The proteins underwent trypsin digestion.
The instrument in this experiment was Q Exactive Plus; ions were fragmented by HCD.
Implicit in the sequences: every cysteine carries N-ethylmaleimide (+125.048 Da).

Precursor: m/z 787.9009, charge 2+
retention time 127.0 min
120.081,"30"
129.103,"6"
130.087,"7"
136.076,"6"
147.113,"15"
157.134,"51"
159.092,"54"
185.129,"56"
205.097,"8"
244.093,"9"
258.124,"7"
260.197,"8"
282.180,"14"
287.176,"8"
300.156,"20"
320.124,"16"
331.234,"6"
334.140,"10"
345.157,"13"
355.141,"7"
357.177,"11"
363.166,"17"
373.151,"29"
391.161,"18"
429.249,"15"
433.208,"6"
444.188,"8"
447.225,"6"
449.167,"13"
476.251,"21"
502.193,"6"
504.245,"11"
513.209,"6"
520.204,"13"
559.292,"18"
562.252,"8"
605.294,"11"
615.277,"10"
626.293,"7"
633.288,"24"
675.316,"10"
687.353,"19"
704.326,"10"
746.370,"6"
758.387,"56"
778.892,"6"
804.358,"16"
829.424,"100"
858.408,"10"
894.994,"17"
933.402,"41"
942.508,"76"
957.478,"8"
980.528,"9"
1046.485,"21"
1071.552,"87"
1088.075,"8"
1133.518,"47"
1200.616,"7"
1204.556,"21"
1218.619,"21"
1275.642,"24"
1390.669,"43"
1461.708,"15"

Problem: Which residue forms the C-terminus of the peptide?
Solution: Lysine (K).

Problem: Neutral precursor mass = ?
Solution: Mass (neutral) 1573.787 Da, computed as (m/z − 1.00728) × 2.

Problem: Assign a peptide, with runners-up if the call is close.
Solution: IADGFELAAQCAIK
Probability: 99%

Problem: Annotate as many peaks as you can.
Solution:
147.113,y1+
260.197,y2+
331.234,y3+
559.292,y4+
687.353,y5+
758.387,y6+
829.424,y7+
942.508,y8+
1071.552,y9+
1218.619,y10+
1275.642,y11+
1390.669,y12+
1461.708,y13+
185.129,b2+
300.156,b3+
357.177,b4+
504.245,b5+
633.288,b6+
746.370,b7+
129.103,y1-H2O+
130.087,y1-NH3+
1200.616,y10-H2O+
615.277,b6-H2O+
157.134,a2+
476.251,a5+
605.294,a6+
778.892,p-H2O++
205.097,internal-GF
244.093,internal-ADG
320.124,internal-DGF
334.140,internal-GFE
391.161,internal-ADGF
447.225,internal-GFEL
449.167,internal-DGFE
120.081,immonium F